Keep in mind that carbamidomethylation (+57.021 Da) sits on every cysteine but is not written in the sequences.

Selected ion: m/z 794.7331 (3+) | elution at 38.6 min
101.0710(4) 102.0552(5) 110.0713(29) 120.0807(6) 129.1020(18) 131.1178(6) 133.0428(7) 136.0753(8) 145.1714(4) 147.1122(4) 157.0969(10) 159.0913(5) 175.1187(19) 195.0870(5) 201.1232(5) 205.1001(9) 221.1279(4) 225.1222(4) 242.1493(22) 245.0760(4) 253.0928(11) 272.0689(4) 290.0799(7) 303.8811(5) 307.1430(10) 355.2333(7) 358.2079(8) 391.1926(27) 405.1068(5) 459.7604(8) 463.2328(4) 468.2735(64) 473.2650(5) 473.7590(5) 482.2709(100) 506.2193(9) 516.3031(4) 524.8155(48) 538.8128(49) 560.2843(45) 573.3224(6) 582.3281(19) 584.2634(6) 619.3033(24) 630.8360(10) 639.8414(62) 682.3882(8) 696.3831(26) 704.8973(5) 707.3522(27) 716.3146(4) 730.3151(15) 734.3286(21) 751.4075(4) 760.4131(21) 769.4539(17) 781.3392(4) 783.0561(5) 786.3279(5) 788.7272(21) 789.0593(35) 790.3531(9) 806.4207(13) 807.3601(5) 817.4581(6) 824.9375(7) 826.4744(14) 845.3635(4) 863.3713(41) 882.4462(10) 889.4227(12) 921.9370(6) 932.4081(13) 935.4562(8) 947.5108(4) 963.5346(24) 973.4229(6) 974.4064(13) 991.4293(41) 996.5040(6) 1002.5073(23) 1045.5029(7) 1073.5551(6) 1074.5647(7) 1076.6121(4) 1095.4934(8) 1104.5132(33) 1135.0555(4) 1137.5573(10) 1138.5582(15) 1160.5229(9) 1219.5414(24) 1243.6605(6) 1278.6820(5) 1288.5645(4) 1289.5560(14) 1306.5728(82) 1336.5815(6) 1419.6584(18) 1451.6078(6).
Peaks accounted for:
| m/z | ion |
|---|---|
| 175.1187 | y1 +R |
| 391.1926 | y3 +SE |
| 506.2193 | y4 +D |
| 619.3033 | y5 +L |
| 734.3286 | y6 +D |
| 863.3713 | y7 +E |
| 991.4293 | y8 +Q |
| 1104.5132 | y9 +L |
| 1219.5414 | y10 +D |
| 1306.5728 | y11 +S |
| 1419.6584 | y12 +I |
| 769.4539 | b6 |
| 826.4744 | b7 +G |
| 963.5346 | b8 +H |
| 482.2709 | b8^2+ |
| 1076.6121 | b9 +I |
| 538.8128 | b9^2+ |
| 582.3281 | b10^2+ +S |
| 1278.6820 | b11 +D |
| 639.8414 | b11^2+ |
| 696.3831 | b12^2+ +L |
| 760.4131 | b13^2+ +Q |
| 824.9375 | b14^2+ +E |
| 882.4462 | b15^2+ +D |
| 996.5040 | b17^2+ +LD |
| 716.3146 | y6-18 |
| 845.3635 | y7-18 |
| 973.4229 | y8-18 |
| 974.4064 | y8-17 |
| 1288.5645 | y11-18 |
| 1289.5560 | y11-17 |
| 473.2650 | b8-18^2+ |
| 473.7590 | b8-17^2+ |
| 573.3224 | b10-18^2+ |
| 630.8360 | b11-18^2+ |
| 751.4075 | b13-18^2+ |
| 788.7272 | precursor-18^3+ |
| 789.0593 | precursor-17^3+ |
| 195.0870 | internal GH |
| 201.1232 | internal IS |
| 242.1493 | internal LQ |
| 245.0760 | internal ED |
| 101.0710 | imm. Q |
| 102.0552 | imm. E |
| 110.0713 | imm. H |
Sequence: KIRELEGHISDLQEDLDSER (prob. 99%)
Modifications: none | Elemental formula: C99H164N30O38 | Monoisotopic mass: 2381.1823 Da | Matched intensity: 62% | Backbone bonds with an ion: 13 of 19 | Species: Homo sapiens | Order not shown by the fragments: K1-E6, S18-E19

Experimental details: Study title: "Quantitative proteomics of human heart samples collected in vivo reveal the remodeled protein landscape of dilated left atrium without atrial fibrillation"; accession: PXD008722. Organism: Homo sapiens. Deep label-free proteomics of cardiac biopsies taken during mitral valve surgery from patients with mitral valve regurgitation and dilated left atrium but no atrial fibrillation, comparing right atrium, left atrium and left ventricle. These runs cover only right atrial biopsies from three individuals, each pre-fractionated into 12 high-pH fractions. Protein cleavage by trypsin. Data were collected with HCD fragmentation on Q Exactive.